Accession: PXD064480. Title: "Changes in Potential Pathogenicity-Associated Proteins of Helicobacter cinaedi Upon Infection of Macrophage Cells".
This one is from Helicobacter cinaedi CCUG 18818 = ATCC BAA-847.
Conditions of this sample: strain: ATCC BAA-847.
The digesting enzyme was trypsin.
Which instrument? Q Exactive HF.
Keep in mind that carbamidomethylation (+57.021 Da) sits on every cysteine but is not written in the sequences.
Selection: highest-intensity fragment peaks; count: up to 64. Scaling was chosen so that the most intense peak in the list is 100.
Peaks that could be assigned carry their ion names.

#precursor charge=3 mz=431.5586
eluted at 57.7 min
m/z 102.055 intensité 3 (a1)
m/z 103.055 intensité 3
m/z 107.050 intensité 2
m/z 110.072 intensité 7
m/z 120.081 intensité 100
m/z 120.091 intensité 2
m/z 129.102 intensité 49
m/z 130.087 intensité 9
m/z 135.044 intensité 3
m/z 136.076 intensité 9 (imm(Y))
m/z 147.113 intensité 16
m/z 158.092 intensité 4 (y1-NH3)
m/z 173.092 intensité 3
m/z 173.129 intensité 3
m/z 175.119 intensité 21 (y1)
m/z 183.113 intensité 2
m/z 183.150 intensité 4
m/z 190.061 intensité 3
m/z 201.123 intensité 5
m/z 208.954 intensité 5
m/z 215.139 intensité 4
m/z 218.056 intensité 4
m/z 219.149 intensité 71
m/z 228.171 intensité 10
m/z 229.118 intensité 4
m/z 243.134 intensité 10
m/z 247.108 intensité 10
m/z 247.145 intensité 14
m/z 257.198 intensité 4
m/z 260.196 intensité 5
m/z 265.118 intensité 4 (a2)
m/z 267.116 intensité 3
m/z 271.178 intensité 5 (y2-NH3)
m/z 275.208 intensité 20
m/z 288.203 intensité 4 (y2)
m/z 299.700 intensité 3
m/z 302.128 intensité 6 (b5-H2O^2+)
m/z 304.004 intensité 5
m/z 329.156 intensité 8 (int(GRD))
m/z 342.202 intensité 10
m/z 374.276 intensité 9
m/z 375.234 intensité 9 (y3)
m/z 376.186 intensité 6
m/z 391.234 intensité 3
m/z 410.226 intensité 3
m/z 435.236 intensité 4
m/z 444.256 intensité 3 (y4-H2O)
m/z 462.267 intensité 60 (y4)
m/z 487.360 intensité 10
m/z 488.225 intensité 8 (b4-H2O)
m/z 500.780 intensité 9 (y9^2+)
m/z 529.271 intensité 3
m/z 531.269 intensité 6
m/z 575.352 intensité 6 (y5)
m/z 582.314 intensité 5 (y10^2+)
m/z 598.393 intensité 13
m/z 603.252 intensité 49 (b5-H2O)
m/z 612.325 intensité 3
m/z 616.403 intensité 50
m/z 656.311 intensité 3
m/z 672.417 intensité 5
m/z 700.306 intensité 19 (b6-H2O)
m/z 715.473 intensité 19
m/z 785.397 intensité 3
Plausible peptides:
  EYGRDPLSSIR - very high
Elemental formula: C55H89N17O19
Matched intensity: 30%
Backbone bonds with an ion: 7 of 10
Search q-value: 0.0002
Source protein: Arylsulfatase (HCBAA847_1113, A0AAI8MMP1)
Position in protein: 142-152
Precursor neutral mass: 1291.654 Da
Order not fixed by the main ion series: G3-P6